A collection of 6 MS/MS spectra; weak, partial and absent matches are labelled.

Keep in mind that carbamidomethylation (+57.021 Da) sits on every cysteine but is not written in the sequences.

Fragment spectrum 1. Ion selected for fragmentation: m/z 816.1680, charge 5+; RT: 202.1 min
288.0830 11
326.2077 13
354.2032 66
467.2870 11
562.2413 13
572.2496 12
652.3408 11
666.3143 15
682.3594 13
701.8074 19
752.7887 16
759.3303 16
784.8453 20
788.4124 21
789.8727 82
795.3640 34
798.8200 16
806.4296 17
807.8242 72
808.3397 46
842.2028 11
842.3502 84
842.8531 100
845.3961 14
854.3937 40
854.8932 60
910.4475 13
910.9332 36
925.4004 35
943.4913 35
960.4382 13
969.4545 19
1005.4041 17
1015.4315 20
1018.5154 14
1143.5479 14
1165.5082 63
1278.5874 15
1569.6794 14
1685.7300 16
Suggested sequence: AQSTCHDKLDWLDDPCSLNIESANYAEHWCSLLK
Conf.: 60%
Peak labels: int. PCSLN = 572.2496 | y6-18 = 788.4124 | y13^2+ = 789.8727 | y6 = 806.4296 | y14-18^2+ = 845.3961 | y14^2+ = 854.3937 | y14^2+ 13C = 854.8932 | y15^2+ = 910.9332 | y7 = 943.4913 | b17^2+ = 1015.4315 | y9 = 1143.5479 | b14 = 1685.7300

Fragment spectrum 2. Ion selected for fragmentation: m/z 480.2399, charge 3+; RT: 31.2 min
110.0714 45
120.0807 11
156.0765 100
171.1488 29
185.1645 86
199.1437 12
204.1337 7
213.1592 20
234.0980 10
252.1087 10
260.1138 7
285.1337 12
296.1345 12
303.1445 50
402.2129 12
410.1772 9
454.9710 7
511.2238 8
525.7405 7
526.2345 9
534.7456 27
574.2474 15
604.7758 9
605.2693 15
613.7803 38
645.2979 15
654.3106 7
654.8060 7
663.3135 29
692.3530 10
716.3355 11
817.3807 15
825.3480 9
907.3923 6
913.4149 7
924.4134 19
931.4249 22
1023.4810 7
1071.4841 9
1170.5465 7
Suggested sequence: IVGTHNTANEVFH
Conf.: 99%
Calculated monoisotopic mass: 1437.7001 Da
Source protein: BTB/POZ domain-containing protein 9 (BTBD9, Q96Q07)
Peak labels: imm(H) = 110.0714 | imm(F) = 120.0807 | y1 = 156.0765 | a2 = 185.1645 | b2 = 213.1592 | int. HN = 252.1087 | y2-18 = 285.1337 | int. GTH = 296.1345 | y2 = 303.1445 | y3 = 402.2129 | int. GTHN = 410.1772 | y9-18^2+ = 525.7405 | y9-17^2+ = 526.2345 | y9^2+ = 534.7456 | y11-18^2+ = 604.7758 | y11-17^2+ = 605.2693 | y11^2+ = 613.7803 | y5 = 645.2979 | y12-18^2+ = 654.3106 | y12-17^2+ = 654.8060 | y12^2+ = 663.3135 | y6 = 716.3355 | y7 = 817.3807 | y8-18 = 913.4149 | y8 = 931.4249

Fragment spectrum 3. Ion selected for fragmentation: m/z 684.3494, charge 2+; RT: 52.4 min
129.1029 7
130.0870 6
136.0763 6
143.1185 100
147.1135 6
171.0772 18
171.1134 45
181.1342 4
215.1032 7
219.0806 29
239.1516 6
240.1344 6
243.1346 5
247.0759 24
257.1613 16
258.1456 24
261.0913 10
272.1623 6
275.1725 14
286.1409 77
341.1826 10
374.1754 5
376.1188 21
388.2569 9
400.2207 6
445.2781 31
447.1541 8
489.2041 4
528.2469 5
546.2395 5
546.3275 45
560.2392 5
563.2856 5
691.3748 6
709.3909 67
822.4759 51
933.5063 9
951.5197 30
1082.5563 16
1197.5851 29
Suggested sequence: AVDMELYTGLQK
Conf.: 99%
Calculated monoisotopic mass: 1366.6803 Da
Source protein: NT-3 growth factor receptor (NTRK3, Q16288)
Peak labels: y1-18 = 129.1029 | y1-17 = 130.0870 | imm(Y) = 136.0763 | a2 = 143.1185 | y1 = 147.1135 | b2 = 171.1134 | int. VD = 215.1032 | int. DM-28 = 219.0806 | int. EL = 243.1346 | int. DM = 247.0759 | y2-18 = 257.1613 | a3 = 258.1456 | int. ME = 261.0913 | int. TGL = 272.1623 | y2 = 275.1725 | b3 = 286.1409 | int. MEL = 374.1754 | int. DME = 376.1188 | y3 = 388.2569 | int. TGLQ = 400.2207 | y4 = 445.2781 | int. DMEL = 489.2041 | y5 = 546.3275 | y6-18 = 691.3748 | y6 = 709.3909 | y7 = 822.4759 | y8-18 = 933.5063 | y8 = 951.5197 | y9 = 1082.5563 | y10 = 1197.5851

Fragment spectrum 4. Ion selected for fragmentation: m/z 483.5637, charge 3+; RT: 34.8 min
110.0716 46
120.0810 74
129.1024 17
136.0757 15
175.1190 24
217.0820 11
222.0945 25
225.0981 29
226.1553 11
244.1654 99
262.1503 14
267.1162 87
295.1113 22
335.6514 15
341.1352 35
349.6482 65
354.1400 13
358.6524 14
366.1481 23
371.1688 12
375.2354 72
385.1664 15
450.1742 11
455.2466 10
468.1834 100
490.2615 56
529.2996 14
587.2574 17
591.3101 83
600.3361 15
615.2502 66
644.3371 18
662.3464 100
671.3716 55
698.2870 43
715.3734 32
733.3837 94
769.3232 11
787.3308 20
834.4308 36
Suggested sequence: HSENFTAATDLSR
Conf.: 99%
Calculated monoisotopic mass: 1447.6692 Da
Source protein: Tumor necrosis factor receptor superfamily member 19 (TNFRSF19, Q9NS68)
Peak labels: imm(H) = 110.0716 | imm(F) = 120.0810 | y1 = 175.1190 | int. SE = 217.0820 | b2 = 225.0981 | y2 = 262.1503 | b6-18^2+ = 349.6482 | b3 = 354.1400 | b6^2+ = 358.6524 | y3 = 375.2354 | b7-18^2+ = 385.1664 | b4-18 = 450.1742 | b4 = 468.1834 | y4 = 490.2615 | a5 = 587.2574 | y5 = 591.3101 | b5 = 615.2502 | y6-18 = 644.3371 | y6 = 662.3464 | b6-18 = 698.2870 | y7-18 = 715.3734 | y7 = 733.3837 | b7-18 = 769.3232 | b7 = 787.3308 | y8 = 834.4308

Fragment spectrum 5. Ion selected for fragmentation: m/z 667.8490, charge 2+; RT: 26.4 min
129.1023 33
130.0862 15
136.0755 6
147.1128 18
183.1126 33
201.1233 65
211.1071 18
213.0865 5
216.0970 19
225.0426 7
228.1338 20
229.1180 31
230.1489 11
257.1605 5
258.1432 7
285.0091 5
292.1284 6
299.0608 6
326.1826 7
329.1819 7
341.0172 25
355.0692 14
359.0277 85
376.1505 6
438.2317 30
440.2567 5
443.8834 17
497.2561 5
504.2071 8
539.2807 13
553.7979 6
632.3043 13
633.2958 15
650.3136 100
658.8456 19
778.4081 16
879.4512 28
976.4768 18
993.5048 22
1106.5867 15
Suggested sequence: EVLNTKPDYQK
Conf.: 99%
Calculated monoisotopic mass: 1333.6878 Da
Source protein: Kinetochore-associated protein DSN1 homolog (DSN1, Q9H410)
Peak labels: y1-18 = 129.1023 | y1-17 = 130.0862 | imm(Y) = 136.0755 | y1 = 147.1128 | a2 = 201.1233 | b2-18 = 211.1071 | int. PD = 213.0865 | int. NT = 216.0970 | int. LN = 228.1338 | b2 = 229.1180 | int. TK = 230.1489 | y2-18 = 257.1605 | y2-17 = 258.1432 | int. YQ = 292.1284 | int. LNT = 329.1819 | int. PDY = 376.1505 | y3 = 438.2317 | y8^2+ = 497.2561 | int. PDYQ = 504.2071 | b5-18 = 539.2807 | y9^2+ = 553.7979 | y5-18 = 632.3043 | y5-17 = 633.2958 | y5 = 650.3136 | p-18^2+ = 658.8456 | y6 = 778.4081 | y7 = 879.4512 | y8-17 = 976.4768 | y8 = 993.5048 | y9 = 1106.5867

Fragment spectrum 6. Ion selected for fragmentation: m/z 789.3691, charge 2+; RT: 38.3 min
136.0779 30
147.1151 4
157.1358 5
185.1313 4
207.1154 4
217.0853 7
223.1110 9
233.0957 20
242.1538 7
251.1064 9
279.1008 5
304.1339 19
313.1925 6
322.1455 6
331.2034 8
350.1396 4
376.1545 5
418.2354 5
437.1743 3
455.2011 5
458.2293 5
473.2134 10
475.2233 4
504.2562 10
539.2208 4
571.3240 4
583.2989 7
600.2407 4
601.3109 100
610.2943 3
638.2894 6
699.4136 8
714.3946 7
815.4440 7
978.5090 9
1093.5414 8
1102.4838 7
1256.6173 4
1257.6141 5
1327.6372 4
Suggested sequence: YSAYDYTIPPMEK
Conf.: 99%
Calculated monoisotopic mass: 1576.7119 Da
Source protein: Deoxyuridine 5'-triphosphate nucleotidohydrolase, mitochondrial (DUT, P33316)
Peak labels: imm(Y) = 136.0779 | y1 = 147.1151 | a2 = 223.1110 | b2-18 = 233.0957 | b2 = 251.1064 | int. YD = 279.1008 | b3-18 = 304.1339 | b3 = 322.1455 | int. AYD = 350.1396 | int. SAYD = 437.1743 | int. PPME = 455.2011 | y4 = 504.2562 | y5-18 = 583.2989 | b5 = 600.2407 | y5 = 601.3109 | y6 = 714.3946 | y7 = 815.4440 | y8 = 978.5090 | y9 = 1093.5414 | y10 = 1256.6173 | y10 13C = 1257.6141 | y11 = 1327.6372

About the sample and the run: Sample from Homo sapiens. Fragmentation was done with HCD.